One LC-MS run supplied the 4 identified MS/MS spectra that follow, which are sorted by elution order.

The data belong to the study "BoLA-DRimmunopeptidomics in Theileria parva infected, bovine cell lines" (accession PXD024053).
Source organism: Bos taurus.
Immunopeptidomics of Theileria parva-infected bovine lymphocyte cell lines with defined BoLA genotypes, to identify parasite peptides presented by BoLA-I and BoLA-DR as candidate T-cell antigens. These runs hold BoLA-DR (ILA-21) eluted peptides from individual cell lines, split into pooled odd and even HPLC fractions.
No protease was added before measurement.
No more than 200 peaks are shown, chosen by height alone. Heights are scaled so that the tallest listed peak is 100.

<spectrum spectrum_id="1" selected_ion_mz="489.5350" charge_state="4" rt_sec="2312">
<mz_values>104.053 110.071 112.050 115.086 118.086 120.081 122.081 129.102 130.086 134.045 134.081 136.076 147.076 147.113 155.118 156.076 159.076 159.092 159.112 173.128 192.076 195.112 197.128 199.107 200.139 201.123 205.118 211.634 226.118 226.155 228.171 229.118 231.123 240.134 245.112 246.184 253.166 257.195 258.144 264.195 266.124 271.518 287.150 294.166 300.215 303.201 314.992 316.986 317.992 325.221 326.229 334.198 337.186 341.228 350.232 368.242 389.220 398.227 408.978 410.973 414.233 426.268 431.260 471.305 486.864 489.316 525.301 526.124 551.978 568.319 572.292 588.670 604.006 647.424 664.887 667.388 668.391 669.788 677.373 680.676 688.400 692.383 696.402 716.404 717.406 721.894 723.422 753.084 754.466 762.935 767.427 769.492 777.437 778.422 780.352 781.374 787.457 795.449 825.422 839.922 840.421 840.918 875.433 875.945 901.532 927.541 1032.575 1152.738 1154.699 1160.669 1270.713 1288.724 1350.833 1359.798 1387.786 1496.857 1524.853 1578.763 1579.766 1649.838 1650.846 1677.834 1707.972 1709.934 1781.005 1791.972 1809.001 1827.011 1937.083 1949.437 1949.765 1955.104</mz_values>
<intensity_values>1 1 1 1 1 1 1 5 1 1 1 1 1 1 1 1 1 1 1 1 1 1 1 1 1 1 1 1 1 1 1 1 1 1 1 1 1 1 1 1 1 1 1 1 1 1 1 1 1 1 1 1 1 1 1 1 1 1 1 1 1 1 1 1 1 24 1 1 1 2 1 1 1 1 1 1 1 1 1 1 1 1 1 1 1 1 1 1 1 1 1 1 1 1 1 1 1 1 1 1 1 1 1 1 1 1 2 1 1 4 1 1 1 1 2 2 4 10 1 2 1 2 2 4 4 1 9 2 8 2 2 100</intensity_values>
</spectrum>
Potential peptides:
1. RRSLIQFMKQVHQGVK, very strong
Mods: none; Matched intensity: 65%; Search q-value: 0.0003
Identified fragments: imm. M 104.053 | imm. H 110.071 | imm. F 120.081 | y1-H2O+ 129.102 | y1-NH3+ 130.086 | y1+ 147.113 | y2-H2O+ 228.171 | y3+ 303.201 | y6++ 334.198 | IQF internal 389.220 | y7++ 398.227 | y4-NH3+ 414.233 | y4+ 431.260 | y5+ 568.319 | y6+ 667.388 | y6+ isotope 668.391 | y12++ 721.894 | b6+ 754.466 | b12++ 762.935 | y7-NH3+ 778.422 | y7+ 795.449 | b7+ 901.532 | b8+ 1032.575 | b9+ 1160.669 | b10-H2O+ 1270.713 | b10+ 1288.724 | a11+ 1359.798 | b11+ 1387.786 | a12+ 1496.857 | b12+ 1524.853 | b14+ 1709.934 | y15-H2O+ 1781.005 | b15-NH3+ 1791.972 | b15+ 1809.001 | precursor+ 1955.104

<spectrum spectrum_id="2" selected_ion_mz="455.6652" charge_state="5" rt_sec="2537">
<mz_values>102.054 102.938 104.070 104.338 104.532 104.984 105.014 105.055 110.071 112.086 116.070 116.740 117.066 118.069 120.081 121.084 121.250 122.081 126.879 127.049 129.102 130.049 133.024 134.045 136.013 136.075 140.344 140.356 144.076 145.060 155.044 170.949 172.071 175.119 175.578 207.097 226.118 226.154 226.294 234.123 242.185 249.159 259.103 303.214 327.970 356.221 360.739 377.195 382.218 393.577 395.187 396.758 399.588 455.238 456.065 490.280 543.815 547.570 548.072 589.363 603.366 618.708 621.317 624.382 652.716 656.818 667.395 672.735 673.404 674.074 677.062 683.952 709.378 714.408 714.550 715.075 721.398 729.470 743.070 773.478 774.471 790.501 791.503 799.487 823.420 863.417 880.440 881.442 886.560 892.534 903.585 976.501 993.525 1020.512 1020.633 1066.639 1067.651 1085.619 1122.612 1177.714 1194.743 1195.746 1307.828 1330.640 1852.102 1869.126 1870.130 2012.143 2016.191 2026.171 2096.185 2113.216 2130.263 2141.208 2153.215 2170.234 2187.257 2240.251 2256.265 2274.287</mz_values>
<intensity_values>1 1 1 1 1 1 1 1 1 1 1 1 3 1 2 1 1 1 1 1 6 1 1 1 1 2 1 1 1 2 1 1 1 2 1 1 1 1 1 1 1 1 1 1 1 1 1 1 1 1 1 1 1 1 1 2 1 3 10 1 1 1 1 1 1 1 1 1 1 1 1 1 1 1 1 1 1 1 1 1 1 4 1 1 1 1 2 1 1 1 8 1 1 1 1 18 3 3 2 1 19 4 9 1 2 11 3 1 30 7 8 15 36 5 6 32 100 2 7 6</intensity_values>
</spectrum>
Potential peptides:
1. SGNFYRNKLKYLAFLRKR, very strong
Mods: none; Matched intensity: 70%; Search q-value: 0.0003
Identified fragments: imm. R-NH3 112.086 | a2+ 117.066 | a2+ isotope 118.069 | imm. F 120.081 | imm. F isotope 121.084 | b2-H2O+ 127.049 | imm. Y 136.075 | GN-CO internal 144.076 | b2+ 145.060 | GN internal 172.071 | y1+ 175.119 | KL internal 242.185 | b3+ 259.103 | y2+ 303.214 | y8+++ 356.221 | y9-NH3++ 589.363 | y15+++ 672.735 | y6-NH3+ 773.478 | y6+ 790.501 | y6+ isotope 791.503 | y7-NH3+ 886.560 | y7+ 903.585 | y8+ 1066.639 | y8+ isotope 1067.651 | y17-NH3++ 1085.619 | y9-NH3+ 1177.714 | y9+ 1194.743 | y9+ isotope 1195.746 | y10+ 1307.828 | y14-NH3+ 1852.102 | y14+ 1869.126 | y14+ isotope 1870.130 | y15+ 2016.191 | y16-NH3+ 2113.216 | y17-NH3+ 2170.234 | y17+ 2187.257 | precursor+ 2274.287

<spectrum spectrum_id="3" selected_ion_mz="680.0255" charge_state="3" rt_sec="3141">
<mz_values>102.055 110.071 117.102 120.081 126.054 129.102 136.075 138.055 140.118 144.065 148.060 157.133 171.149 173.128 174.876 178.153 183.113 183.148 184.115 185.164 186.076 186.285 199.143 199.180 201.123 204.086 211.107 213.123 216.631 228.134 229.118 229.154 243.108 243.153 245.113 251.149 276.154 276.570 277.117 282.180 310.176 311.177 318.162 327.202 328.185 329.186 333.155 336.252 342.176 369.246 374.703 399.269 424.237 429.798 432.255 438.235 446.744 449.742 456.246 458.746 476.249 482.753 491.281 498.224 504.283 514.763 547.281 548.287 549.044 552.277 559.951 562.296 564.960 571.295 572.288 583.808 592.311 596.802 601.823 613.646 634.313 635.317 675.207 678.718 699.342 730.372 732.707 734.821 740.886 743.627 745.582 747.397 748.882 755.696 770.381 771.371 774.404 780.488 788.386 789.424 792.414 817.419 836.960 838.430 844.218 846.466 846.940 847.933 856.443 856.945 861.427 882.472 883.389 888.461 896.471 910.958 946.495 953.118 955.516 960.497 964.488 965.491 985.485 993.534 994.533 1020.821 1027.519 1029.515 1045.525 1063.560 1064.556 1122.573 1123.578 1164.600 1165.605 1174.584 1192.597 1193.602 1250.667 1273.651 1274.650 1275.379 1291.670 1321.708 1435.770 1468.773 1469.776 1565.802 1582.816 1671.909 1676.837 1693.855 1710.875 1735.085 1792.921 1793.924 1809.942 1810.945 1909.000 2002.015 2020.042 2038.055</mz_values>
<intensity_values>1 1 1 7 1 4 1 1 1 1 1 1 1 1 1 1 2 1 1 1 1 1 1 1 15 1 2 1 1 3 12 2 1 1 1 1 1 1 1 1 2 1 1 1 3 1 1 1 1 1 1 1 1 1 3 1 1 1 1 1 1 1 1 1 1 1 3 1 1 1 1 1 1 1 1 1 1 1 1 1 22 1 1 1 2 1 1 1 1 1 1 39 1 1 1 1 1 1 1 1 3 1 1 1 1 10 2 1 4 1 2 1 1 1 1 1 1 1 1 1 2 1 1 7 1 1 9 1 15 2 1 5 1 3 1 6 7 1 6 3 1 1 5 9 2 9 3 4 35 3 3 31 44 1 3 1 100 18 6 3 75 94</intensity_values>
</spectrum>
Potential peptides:
1. EVVQNFAKEFVISDRKE, very strong
Mods: none; Matched intensity: 78%; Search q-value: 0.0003
Identified fragments: a1+ 102.055 | imm. F 120.081 | y1+ 148.060 | VV-CO internal 171.149 | VV internal 199.143 | a2+ 201.123 | b2-H2O+ 211.107 | y3++ 216.631 | VQ internal 228.134 | b2+ 229.118 | QN internal 243.108 | y2+ 276.154 | EF internal 277.117 | b3-H2O+ 310.176 | b3-H2O+ isotope 311.177 | VVQ internal 327.202 | b3+ 328.185 | b3+ isotope 329.186 | NFA internal 333.155 | VQN internal 342.176 | y3+ 432.255 | b4-H2O+ 438.235 | b8-H2O++ 449.742 | b4+ 456.246 | b8++ 458.746 | FAKE internal 476.249 | KEFV internal 504.283 | y4+ 547.281 | y4+ isotope 548.287 | b5-H2O+ 552.277 | b10++ 596.802 | y5+ 634.313 | y5+ isotope 635.317 | b6-H2O+ 699.342 | y6-NH3+ 730.372 | y6+ 747.397 | b7-H2O+ 770.381 | b7-NH3+ 771.371 | b7+ 788.386 | y7+ 846.466 | y14-H2O++ 846.940 | y15-H2O++ 896.471 | y16-NH3++ 946.495 | y8+ 993.534 | y8+ isotope 994.533 | b9-H2O+ 1027.519 | b9+ 1045.525 | y9+ 1122.573 | y9+ isotope 1123.578 | a10+ 1164.600 | a10+ isotope 1165.605 | b10-H2O+ 1174.584 | b10+ 1192.597 | b10+ isotope 1193.602 | y10+ 1250.667 | b11-H2O+ 1273.651 | b11-H2O+ isotope 1274.650 | b11+ 1291.670 | y11+ 1321.708 | y12+ 1468.773 | y12+ isotope 1469.776 | y13-NH3+ 1565.802 | y13+ 1582.816 | y14-NH3+ 1693.855 | y14+ 1710.875 | y15-NH3+ 1792.921 | y15-NH3+ isotope 1793.924 | y15+ 1809.942 | y15+ isotope 1810.945 | y16+ 1909.000 | precursor+ 2038.055

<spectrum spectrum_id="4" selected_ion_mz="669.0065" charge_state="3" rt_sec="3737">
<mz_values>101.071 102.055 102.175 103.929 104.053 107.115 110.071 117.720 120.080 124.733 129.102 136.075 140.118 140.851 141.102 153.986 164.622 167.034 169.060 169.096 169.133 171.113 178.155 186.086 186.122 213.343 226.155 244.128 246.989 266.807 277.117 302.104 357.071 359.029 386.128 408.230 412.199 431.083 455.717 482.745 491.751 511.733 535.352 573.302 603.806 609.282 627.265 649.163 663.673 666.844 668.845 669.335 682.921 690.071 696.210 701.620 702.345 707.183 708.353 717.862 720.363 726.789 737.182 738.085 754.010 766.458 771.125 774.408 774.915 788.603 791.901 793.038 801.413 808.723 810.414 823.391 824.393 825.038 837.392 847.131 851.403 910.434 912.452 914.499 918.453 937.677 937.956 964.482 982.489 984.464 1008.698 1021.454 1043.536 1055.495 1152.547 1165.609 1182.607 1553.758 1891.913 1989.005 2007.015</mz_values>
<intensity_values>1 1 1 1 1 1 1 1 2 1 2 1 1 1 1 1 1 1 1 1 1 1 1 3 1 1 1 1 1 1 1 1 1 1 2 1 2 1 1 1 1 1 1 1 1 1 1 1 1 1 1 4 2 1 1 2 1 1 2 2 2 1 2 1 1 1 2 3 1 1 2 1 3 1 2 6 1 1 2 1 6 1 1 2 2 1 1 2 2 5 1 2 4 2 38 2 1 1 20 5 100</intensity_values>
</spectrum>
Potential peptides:
1. IGTDYRLYLSPVQIHDD, strong
Mods: none; Matched intensity: 16%; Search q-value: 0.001
Identified fragments: imm. Q 101.071 | imm. H 110.071 | imm. Y 136.075 | b2+ 171.113 | y3+ 386.128 | y7++ 412.199 | y8++ 455.717 | b8-H2O++ 482.745 | b8++ 491.751 | y5+ 627.265 | b7-H2O+ 801.413 | y7+ 823.391 | y7+ isotope 824.393 | y8+ 910.434 | y16-NH3++ 937.956 | b8-H2O+ 964.482 | b8+ 982.489 | b10+ 1182.607 | y16+ 1891.913